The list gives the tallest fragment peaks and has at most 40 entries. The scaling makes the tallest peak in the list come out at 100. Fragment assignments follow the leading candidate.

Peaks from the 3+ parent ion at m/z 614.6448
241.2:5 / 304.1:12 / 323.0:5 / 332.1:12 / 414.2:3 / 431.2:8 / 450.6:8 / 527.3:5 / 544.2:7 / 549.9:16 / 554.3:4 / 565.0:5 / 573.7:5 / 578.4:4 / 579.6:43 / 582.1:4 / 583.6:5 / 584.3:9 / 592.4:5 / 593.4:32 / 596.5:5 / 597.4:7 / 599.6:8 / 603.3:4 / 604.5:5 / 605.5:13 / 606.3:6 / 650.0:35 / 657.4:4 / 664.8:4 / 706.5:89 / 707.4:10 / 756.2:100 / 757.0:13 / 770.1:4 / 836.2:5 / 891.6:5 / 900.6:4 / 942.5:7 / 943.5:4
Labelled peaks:
* 304.1 = y2
* 332.1 = b2
* 431.2 = b3
* 527.3 = b4-NH3
* 544.2 = b4
* 549.9 = y9++
* 584.3 = y10-H2O++
* 593.4 = y10++
* 603.3 = y5
* 650.0 = y11++
* 657.4 = b5
* 706.5 = y12++
* 756.2 = y13++
* 770.1 = b13++
* 900.6 = b7
* 942.5 = y8
* 943.5 = y8 iso1
Putative IDs: {"[+57.0215]-NC[+57.0215]VLLSRPEISPDER": 0.80, "anything else": 0.20}

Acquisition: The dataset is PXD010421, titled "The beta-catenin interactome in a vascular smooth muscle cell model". The sample comes from Rattus norvegicus. Sample details: strain: A10 (ATCC CRL-1476); material: aortic vascular smooth muscle cells; medium: high glucose DMEM with 10% fetal bovine serum; treatment: rabbit serum control pull-down; extract: immunoprecipitate eluate. The peptides come from proteins digested with trypsin. Measured on LTQ Orbitrap Elite (CID). Fragment tolerance: 0.5 m/z.